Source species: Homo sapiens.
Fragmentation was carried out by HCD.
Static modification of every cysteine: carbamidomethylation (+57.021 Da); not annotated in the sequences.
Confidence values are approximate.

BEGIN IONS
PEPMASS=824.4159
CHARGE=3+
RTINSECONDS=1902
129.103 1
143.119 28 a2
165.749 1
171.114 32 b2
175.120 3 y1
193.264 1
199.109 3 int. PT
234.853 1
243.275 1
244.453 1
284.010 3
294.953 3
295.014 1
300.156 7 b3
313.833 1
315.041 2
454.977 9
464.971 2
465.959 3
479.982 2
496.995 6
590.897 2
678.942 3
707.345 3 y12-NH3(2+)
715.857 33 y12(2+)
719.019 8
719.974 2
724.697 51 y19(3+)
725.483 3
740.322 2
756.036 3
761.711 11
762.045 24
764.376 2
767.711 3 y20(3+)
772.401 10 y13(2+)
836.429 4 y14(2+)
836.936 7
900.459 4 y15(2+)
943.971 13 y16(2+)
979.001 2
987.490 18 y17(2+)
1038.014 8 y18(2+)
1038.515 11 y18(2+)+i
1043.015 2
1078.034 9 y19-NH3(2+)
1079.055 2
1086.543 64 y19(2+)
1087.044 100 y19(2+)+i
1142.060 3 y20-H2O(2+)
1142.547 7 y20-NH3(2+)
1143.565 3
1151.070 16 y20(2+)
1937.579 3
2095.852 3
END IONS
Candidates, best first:
1) AVEPTSSQQIPNRETSEANKER (prob. 90%)
Formula: C100H167N33O40
Bonds covered: 10 of 21
From protein: Probable methyltransferase-like protein 25 (METTL25, Q8N6Q8)
Protein positions: 322-343
Protein's organism: Homo sapiens
Observed mass: 2470.226 Da
Order not shown by the fragments: A1-V2, P11-E21